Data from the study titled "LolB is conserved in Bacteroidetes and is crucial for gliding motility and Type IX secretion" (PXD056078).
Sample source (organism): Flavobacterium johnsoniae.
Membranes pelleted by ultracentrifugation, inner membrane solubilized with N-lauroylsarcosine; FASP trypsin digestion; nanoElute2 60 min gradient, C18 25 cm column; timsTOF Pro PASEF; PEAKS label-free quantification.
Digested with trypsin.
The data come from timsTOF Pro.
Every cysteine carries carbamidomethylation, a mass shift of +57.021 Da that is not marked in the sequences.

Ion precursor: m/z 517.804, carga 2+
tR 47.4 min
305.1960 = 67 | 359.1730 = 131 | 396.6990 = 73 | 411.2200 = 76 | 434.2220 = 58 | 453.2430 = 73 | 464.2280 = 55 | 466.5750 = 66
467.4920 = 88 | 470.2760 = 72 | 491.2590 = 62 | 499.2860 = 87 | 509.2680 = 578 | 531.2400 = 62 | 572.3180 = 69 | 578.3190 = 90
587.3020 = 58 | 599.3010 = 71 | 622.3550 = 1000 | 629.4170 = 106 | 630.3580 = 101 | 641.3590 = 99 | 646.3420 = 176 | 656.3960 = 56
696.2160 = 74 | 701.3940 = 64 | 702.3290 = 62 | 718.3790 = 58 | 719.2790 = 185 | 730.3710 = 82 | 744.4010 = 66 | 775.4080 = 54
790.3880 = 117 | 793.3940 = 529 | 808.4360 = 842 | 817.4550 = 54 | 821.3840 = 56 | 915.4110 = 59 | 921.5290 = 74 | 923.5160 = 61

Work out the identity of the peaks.
470.2760 = int. LWIG; 491.2590 = y5-H2O; 509.2680 = y5; 622.3550 = y6; 808.4360 = y7; 921.5290 = y8

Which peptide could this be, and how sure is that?
ILWIGTFGK, probability 0.98

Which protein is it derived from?
histidine kinase (SAMN05444388_11269, A0A1M5TWZ3), residues 496 to 504.

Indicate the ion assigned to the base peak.
That's y6 at m/z 622.3550, in other words the last 6 residues (IGTFGK), charge 1+.

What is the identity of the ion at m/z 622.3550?
The peak at m/z 622.3550 is the ion y6, which here means the last 6 residues (IGTFGK), charge 1+.